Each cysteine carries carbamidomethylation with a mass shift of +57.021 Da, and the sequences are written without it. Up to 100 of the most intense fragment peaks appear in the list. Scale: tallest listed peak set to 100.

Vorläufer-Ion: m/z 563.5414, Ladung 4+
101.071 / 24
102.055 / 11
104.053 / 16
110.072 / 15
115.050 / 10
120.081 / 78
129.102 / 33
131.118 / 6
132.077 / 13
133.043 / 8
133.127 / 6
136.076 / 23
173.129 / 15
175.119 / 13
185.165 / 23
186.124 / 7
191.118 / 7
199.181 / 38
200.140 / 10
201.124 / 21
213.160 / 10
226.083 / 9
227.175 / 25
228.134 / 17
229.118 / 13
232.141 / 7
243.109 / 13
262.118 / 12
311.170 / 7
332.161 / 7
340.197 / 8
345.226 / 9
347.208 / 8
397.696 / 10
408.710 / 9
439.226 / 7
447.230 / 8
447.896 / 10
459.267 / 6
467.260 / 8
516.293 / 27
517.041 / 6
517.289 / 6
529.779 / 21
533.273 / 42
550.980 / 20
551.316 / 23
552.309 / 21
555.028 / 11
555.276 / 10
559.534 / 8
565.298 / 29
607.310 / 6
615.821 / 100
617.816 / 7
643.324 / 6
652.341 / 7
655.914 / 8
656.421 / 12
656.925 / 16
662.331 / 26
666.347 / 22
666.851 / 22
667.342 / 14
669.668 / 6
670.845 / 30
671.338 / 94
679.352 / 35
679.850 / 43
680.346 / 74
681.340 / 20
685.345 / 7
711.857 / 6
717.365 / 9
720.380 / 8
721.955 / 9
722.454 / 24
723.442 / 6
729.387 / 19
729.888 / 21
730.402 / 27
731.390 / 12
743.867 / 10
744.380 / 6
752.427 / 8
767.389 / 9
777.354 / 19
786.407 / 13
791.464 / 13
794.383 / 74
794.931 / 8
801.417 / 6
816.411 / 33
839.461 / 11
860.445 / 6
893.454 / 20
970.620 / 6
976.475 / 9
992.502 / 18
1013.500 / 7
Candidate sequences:
- KAFGEFNVQTAKHYGN(deam)LGRL [55%]
- KAFGEFNVQ(deam)TAKHYGNLGRL [30%]
Neutral mass: 2250.136 Da
What each peak is (first sequence): 101.071 -> imm. Q, 102.055 -> imm. E, 110.072 -> imm. H, 120.081 -> imm. F, 136.076 -> imm. Y, 200.140 -> b2, 201.124 -> internal N(deam)L-CO, 228.134 -> internal VQ, 229.118 -> internal N(deam)L, 262.118 -> internal FN, 332.161 -> b6-NH3^2, 345.226 -> y3, 347.208 -> b3, 397.696 -> b7^2, 447.230 -> b8^2, 533.273 -> b5, 565.298 -> y10^2, 607.310 -> y11-NH3^2, 615.821 -> y11^2, 652.341 -> b12-H2O^2, 662.331 -> b6-H2O, 670.845 -> y12-H2O^2, 671.338 -> y12-NH3^2, 679.850 -> y12^2, 680.346 -> b6, 720.380 -> y13-H2O^2, 729.387 -> y13^2, 729.888 -> b13^2, 777.354 -> b7-NH3, 786.407 -> y14^2, 794.383 -> b7, 893.454 -> b8

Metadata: Source species: Homo sapiens. Fragmentation technique: HCD.